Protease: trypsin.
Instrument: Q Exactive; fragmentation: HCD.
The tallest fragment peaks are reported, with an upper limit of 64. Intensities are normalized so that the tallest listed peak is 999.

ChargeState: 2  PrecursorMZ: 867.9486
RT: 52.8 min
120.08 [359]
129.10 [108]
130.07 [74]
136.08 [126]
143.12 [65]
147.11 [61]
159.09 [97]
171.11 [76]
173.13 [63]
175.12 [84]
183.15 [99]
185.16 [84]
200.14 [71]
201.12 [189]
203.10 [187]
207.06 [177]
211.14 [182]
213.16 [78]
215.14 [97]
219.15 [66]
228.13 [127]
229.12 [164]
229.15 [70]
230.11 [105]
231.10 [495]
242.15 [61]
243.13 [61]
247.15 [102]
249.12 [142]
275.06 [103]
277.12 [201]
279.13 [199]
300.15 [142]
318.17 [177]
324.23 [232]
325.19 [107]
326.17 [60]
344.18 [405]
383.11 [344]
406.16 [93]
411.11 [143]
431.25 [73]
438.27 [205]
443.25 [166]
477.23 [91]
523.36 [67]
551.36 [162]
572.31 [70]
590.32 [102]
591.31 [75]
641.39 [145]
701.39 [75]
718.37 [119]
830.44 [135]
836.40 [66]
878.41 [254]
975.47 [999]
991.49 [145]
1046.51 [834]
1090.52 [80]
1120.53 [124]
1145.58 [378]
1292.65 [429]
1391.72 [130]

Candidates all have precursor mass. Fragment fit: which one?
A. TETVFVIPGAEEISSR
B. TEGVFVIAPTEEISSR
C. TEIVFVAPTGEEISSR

Answer: C, TEIVFVAPTGEEISSR.

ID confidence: almost certain
Identified fragments: y(1) +R at 175.12; y(5) at 591.31; y(9) at 975.47; y(10) +A at 1046.51; y(11) +V at 1145.58; y(12) +F at 1292.65; y(13) +V at 1391.72; b(2) +TE at 231.10; b(3) +I at 344.18; b(4) +V at 443.25; b(5) +F at 590.32; b(3)-H2O at 326.17; b(5)-H2O at 572.31; a(2) at 203.10; internal VA-CO at 143.12; internal VA at 171.11; internal IS-CO at 173.13; internal IV-CO at 185.16; internal IS at 201.12; internal IV at 213.16; internal EI-CO at 215.14; internal VF-CO at 219.15; internal EI at 243.13; internal VF at 247.15; imm F at 120.08